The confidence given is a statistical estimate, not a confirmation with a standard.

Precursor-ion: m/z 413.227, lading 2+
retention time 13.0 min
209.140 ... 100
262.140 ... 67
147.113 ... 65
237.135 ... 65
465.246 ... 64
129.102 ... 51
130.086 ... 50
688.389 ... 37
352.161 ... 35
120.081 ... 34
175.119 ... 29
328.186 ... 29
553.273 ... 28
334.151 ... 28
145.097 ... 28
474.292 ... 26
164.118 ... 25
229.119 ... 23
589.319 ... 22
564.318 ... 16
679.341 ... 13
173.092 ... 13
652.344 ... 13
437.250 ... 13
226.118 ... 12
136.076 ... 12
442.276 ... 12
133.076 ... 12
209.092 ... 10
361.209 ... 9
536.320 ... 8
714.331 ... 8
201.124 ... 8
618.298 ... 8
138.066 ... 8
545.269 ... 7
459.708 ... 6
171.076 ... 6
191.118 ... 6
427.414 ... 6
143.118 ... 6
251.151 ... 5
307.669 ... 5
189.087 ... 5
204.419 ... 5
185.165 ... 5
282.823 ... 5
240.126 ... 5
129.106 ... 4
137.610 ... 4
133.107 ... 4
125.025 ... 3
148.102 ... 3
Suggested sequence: HVDLVDK
ID confidence: 0.99
Modifications: none; Formula: C36H60N10O12; Calculated mass: 824.4392 Da; Bonds covered: 6 of 6; From protein: Adenylyl-sulfate reductase subunit alpha (THSYN_16400, A0A2K8UBE1); Taxon: Candidatus Thiodictyon; Order taken from the database: none
Peak assignments: y1 147.11; y2 262.14; y3 361.21; y4 474.29; y5 589.32; y6 688.39; b2 237.14; b3 352.16; b4 465.25; b5 564.32; b6 679.34; y1-H2O 129.10; y1-NH3 130.09; b3-H2O 334.15; a2 209.14; a4 437.25; a5 536.32; internal DL-CO 201.12; internal DL 229.12; internal VDL 328.19

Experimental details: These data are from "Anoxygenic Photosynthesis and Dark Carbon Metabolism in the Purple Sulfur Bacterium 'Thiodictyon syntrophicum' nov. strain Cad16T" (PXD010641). The sample originates from Candidatus Thiodictyon syntrophicum str. Cad16. Purple sulfur bacterium str. Cad16T cultures were incubated in dialysis bags in the Lake Cadagno chemocline for three months. Samples were taken during day (light) and night (dark) to compare the proteome by label-free quantitative proteomics. Experimental condition: strain: Cad16T; genome: GCA_002813775.1; material: cells from in situ dialysis bag culture; medium: autotrophic Pfennig's medium II; setting: Lake Cadagno chemocline, in situ. Digest: trypsin. Recorded with HCD fragmentation (instrument: Q Exactive).